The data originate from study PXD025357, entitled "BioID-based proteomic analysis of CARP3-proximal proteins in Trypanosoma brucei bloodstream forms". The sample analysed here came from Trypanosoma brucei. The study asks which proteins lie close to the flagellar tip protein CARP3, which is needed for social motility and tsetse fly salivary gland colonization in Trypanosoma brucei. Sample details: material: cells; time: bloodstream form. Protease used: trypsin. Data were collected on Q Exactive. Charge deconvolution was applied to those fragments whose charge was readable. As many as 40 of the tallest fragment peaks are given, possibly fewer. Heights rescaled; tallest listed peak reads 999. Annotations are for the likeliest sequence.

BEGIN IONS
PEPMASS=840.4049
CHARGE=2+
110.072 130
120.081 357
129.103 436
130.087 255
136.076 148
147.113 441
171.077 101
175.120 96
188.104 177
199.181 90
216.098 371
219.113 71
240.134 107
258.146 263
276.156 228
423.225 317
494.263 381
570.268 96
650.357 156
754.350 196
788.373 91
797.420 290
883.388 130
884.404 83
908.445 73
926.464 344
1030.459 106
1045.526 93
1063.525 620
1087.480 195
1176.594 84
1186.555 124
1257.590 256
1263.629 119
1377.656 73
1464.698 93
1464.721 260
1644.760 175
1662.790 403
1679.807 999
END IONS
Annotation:
imm H	110.072
imm F	120.081
y1-18	129.103
y1-17	130.087
y1	147.113
a2	188.104
b2	216.098
AF internal	219.113
y2-18	258.146
y2	276.156
y3	423.225
y4	494.263
y6	650.357
b7	754.350
y7	797.420
b8	883.388
y8-18	908.445
y8	926.464
b9	1030.459
y9	1063.525
b10	1087.480
y10	1176.594
b11	1186.555
b12	1257.590
y11	1263.629
y13	1464.721
parent	1679.807
Plausible peptides:
1. NTSNSLHEFGVAFEK - very high
Formula: C74H110N20O25 | Intensity explained: 82% | Bonds covered: 12 of 14 | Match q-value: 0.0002 | Species: Trypanosoma brucei | Precursor neutral mass: 1678.795 Da | Order taken from the database: N1-T2, S3-N4